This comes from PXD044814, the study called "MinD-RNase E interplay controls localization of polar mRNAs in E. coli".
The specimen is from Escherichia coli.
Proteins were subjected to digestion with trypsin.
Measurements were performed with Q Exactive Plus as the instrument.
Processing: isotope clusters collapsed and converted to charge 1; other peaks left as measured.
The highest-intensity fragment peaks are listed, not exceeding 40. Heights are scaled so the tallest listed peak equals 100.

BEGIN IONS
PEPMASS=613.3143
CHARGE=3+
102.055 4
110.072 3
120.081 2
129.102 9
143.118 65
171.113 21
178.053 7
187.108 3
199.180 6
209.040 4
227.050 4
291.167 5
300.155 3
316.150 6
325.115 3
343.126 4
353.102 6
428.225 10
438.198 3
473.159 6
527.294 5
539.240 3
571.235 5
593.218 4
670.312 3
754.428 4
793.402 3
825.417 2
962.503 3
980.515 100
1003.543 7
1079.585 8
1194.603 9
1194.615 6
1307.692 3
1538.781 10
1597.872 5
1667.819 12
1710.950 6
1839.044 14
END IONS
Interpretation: GIEGSSLDVPENIVHSGK - 99%
Chemical formula: C78H128N22O29 | Theoretical neutral mass: 1836.9218 Da | Mass error: -0.4 ppm | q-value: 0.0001 | Protein match: Nucleotide-binding protein YajQ (yajQ, P0A8E9) | Organism: Escherichia coli | Neutral mass: 1836.921 Da
Fragment assignments: 102.055 (Imm-E), 110.072 (Imm-H), 129.102 (y(1)-H2O), 143.118 (a(2)), 171.113 (b(2)), 187.108 (y(2)-NH3), 291.167 (y(3)), 300.155 (b(3)), 316.150 (internal SLD), 428.225 (y(4)), 527.294 (y(5)), 754.428 (y(7)), 825.417 (y(16)-H2O++), 962.503 (y(9)-H2O), 980.515 (y(9)), 1079.585 (y(10)), 1194.615 (y(11)), 1307.692 (y(12)), 1538.781 (y(15)), 1667.819 (y(16))